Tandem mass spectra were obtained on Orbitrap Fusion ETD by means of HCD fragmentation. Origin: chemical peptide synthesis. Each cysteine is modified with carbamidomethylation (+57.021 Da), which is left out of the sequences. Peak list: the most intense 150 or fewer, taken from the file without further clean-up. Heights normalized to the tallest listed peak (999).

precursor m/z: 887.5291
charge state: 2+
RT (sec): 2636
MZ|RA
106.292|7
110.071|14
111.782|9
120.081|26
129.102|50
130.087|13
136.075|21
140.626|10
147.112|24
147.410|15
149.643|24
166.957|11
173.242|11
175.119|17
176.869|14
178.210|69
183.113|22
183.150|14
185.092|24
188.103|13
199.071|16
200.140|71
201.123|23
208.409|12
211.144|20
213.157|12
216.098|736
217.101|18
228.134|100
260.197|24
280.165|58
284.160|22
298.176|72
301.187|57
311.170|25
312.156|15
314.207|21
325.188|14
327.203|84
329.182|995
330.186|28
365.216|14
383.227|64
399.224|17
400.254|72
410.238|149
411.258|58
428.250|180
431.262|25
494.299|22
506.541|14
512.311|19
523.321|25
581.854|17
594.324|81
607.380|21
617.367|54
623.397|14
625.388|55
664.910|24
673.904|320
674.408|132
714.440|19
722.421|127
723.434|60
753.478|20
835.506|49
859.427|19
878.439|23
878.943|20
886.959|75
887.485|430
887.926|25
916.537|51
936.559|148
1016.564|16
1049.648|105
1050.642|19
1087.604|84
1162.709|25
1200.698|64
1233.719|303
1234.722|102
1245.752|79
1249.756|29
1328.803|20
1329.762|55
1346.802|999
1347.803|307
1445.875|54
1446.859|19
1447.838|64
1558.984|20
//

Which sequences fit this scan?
{"VTINPSIITLKYGNLK": 0.99}

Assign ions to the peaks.
y1 147.11
y2 260.20
y4 431.26
y5 594.32
y6 722.42
y7 835.51
y8 936.56
y9 1049.65
y10 1162.71
y11 1249.76
y11++ 625.39
y12 1346.80
y12++ 673.90
b2 201.12
b3 314.21
b4 428.25
y1-H2O 129.10
y1-NH3 130.09
y12-H2O 1328.80
y12-NH3 1329.76
y12-H2O++ 664.91
b2-H2O 183.11
b4-H2O 410.24
a4 400.25
int(PSI-H2O) 280.17
int(PSI) 298.18
int(TIN-H2O) 311.17
int(INP) 325.19
int(TIN) 329.18
int(PSII) 411.26
int(PSIIT) 512.31
Y immonium 136.08
int(TIN) M+1 330.19
y12++ M+1 674.41
y6 M+1 723.43
y9 M+1 1050.64
y12 M+1 1347.80

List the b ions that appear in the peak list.
b2, b3 and b4.

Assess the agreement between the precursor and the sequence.
From the calculated m/z, 887.5273, an error of +2.0 ppm follows.